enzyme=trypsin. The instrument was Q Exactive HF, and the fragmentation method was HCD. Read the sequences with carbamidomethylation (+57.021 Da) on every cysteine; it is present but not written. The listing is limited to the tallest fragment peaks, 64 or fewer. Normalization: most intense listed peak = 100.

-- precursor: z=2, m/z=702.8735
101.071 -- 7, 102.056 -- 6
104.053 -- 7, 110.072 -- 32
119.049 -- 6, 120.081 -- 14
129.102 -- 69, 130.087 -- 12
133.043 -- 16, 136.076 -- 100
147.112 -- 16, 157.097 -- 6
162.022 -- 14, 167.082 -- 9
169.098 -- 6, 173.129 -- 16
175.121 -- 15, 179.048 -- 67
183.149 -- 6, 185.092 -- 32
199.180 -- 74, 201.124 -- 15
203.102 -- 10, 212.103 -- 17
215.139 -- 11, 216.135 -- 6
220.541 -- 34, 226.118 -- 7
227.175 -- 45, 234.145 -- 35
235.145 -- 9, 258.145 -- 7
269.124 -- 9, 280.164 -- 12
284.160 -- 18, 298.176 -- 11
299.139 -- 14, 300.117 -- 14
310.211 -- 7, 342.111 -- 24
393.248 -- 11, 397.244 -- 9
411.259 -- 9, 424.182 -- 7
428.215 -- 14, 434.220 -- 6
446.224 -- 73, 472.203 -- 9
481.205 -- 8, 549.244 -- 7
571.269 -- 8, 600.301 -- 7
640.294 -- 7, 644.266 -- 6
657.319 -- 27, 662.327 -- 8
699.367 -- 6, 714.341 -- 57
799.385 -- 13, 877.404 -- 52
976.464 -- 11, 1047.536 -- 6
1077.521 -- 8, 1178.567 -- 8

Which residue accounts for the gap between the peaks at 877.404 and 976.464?
Between the peaks lies a gap of 99.060, matching valine (V), for which the residue mass is 99.068.

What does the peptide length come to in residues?
Residue count: 13.

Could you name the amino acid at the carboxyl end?
Lysine, written K.

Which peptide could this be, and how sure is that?
* ILTTVYGPNPDSK (prob. 99%)

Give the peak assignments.
- 147.112: y1+
- 234.145: y2+
- 446.224: y4+
- 657.319: y6+
- 714.341: y7+
- 877.404: y8+
- 976.464: y9+
- 1077.521: y10+
- 1178.567: y11+
- 227.175: b2+
- 129.102: y1-H2O+
- 130.087: y1-NH3+
- 216.135: y2-H2O+
- 428.215: y4-H2O+
- 640.294: y6-NH3+
- 310.211: b3-H2O+
- 411.259: b4-H2O+
- 199.180: a2+
- 173.129: int TV-CO
- 185.092: int TT-H2O
- 201.124: int TV
- 203.102: int TT
- 212.103: int PN
- 215.139: int LT
- 269.124: int GPN
- 300.117: int PDS
- 424.182: int PNPD
- 136.076: imm. Y

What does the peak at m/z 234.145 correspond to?
The signal at m/z 234.145 is annotated y2+: the last 2 residues (SK), charge 1+.

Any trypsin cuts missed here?
Count: 0.

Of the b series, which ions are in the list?
b2.

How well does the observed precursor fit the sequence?
Computed m/z 702.8721, giving +2.0 ppm error.